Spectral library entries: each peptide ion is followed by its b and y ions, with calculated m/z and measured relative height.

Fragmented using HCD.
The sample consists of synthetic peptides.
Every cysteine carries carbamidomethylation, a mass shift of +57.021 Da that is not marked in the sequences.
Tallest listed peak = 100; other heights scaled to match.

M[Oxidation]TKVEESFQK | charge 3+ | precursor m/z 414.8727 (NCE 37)
147.113|80 y1;211.624|9 y3++;249.090|16 b2;255.140|5 y4++;275.171|69 y2;319.661|2 y5++;
377.185|5 b3;422.240|84 y3;476.254|13 b4;497.764|5 y8++;509.272|100 y4;605.296|5 b5;
638.314|36 y5;767.357|33 y6;866.425|27 y7

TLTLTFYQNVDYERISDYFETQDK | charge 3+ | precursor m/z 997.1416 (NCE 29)
147.113|14 y1;215.139|92 b2;262.140|19 y2;316.187|69 b3;390.198|12 y3;429.271|6 b4;
491.246|39 y4;530.318|9 b5;620.289|20 y5;701.336|8 y11++;765.857|3 y12++;767.357|17 y6;
847.389|15 y13++;904.902|19 y14++;930.420|35 y7;954.437|12 y15++;1011.458|35 y16++;1045.447|6 y8;
1075.487|36 y17++;1132.479|10 y9;1157.019|92 y18++;1230.553|85 y19++;1245.563|5 y10;1281.077|100 y20++;
1337.619|28 y21++;1388.143|51 y22++;1401.664|6 y11;1530.707|9 y12;1693.770|12 y13;1808.797|3 y14

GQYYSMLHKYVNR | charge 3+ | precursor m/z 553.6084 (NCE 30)
175.119|5 y1;186.087|43 b2;289.162|3 y2;340.198|2 y5++;349.151|6 b3;388.230|5 y3;
408.727|13 y6++;465.269|8 y7++;530.790|9 y8++;551.294|18 y4;574.306|55 y9++;655.837|64 y10++;
679.389|18 y5;737.369|100 y11++;816.448|18 y6;929.532|6 y7;1060.572|2 y8;1147.604|5 y9

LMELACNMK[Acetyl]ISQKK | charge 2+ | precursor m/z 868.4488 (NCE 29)
147.113|5 y1;245.132|59 b2;275.208|17 y2;374.174|100 b3;403.266|7 y3;487.258|10 b4;
490.298|66 y4;558.296|6 b5;603.382|23 y5;625.323|6 y10++;681.865|29 y11++;746.387|43 y12++;
773.488|24 y6;811.907|11 y13++;904.528|21 y7;1018.571|24 y8;1178.602|74 y9;1249.639|71 y10;
1362.723|21 y11;1491.766|19 y12

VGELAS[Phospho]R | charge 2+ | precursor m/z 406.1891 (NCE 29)
157.097|100 b2;175.119|59 y1;286.140|36 b3;526.238|16 y4;712.303|62 y6

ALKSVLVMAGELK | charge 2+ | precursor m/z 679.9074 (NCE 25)
147.113|4 y1;185.128|3 b2;260.197|13 y2;313.223|10 b3;400.255|13 b4;446.261|4 y4;
499.324|20 b5;517.298|14 y5;587.847|100 y11++;612.408|12 b6;644.389|5 y12++;648.339|21 y6;
711.476|16 b7;747.407|33 y7;860.491|61 y8;913.554|3 b9;959.559|27 y9;1046.591|90 y10;
1099.618|10 b11;1174.686|15 y11